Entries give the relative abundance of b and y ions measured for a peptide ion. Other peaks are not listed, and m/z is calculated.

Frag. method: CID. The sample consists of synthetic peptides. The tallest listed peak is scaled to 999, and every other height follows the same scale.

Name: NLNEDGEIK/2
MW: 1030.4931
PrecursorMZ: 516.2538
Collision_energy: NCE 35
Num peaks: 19
147.113 6 y1
223.634 1 y4++
228.134 232 b2
260.197 59 y2
281.148 1 y5++
342.177 28 b3
389.239 8 y3
402.690 41 y7++
446.261 44 y4
459.232 146 y8++
471.220 40 b4
561.288 90 y5
586.247 22 b5
643.268 3 b6
690.330 172 y6
772.311 42 b7
804.373 999 y7
885.395 37 b8
917.457 12 y8

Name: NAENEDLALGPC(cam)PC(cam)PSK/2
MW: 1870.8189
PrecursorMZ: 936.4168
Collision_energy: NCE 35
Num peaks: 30
331.198 43 y3
429.173 3 b4
491.228 5 y4
508.239 3 y9++
558.215 28 b5
588.281 103 y5
600.299 19 y11++
673.242 17 b6
722.334 21 y13++
748.312 78 y6
779.355 25 y14++
786.326 45 b7
843.877 43 y15++
845.364 226 y7
857.364 110 b8
879.395 25 y16++
902.386 999 y8
970.448 254 b9
1015.470 270 y9
1027.469 139 b10
1086.507 218 y10
1124.522 6 b11
1199.591 57 y11
1284.552 63 b12
1314.618 67 y12
1381.605 3 b13
1443.661 18 y13
1541.636 84 b14
1557.704 40 y14
1725.721 24 b16

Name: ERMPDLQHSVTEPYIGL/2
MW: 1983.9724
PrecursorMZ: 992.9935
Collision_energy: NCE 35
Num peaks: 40
286.151 3 b2
302.207 11 y3
417.191 18 b3
465.271 8 y4
504.240 10 b8++
514.244 5 b4
547.756 12 b9++
558.290 5 y10++
562.324 367 y5
597.290 15 b10++
622.320 5 y11++
629.271 144 b5
647.814 24 b11++
691.366 34 y6
712.335 178 b12++
736.375 5 y13++
742.355 57 b6
760.862 89 b13++
792.414 41 y7
842.393 338 b14++
850.422 10 y15++
870.414 136 b7
891.482 66 y8
898.935 999 b15++
927.446 317 b16++
928.472 93 y16++
978.514 32 y9
1007.473 130 b8
1094.505 69 b9
1115.573 105 y10
1193.573 228 b10
1243.632 24 y11
1294.621 100 b11
1356.716 83 y12
1423.663 645 b12
1471.743 1 y13
1520.716 5 b13
1568.796 24 y14
1683.780 9 b14
1699.836 15 y15

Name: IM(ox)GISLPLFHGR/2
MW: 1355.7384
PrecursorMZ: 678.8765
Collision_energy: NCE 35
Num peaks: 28
232.140 41 y2
261.127 85 b2
318.148 118 b3
363.706 4 y6++
369.199 129 y3
420.248 3 y7++
431.232 99 b4
463.764 5 y8++
516.268 101 y4
518.264 63 b5
520.306 7 y9++
548.817 133 y10++
563.310 2 b10++
591.821 2 b11++
622.334 197 y11++
629.352 84 y5
631.348 154 b6
726.405 999 y6
728.401 16 b7
839.489 169 y7
841.485 19 b8
926.521 661 y8
988.554 22 b9
1039.605 35 y9
1096.626 347 y10
1125.613 69 b10
1182.634 10 b11
1243.662 1 y11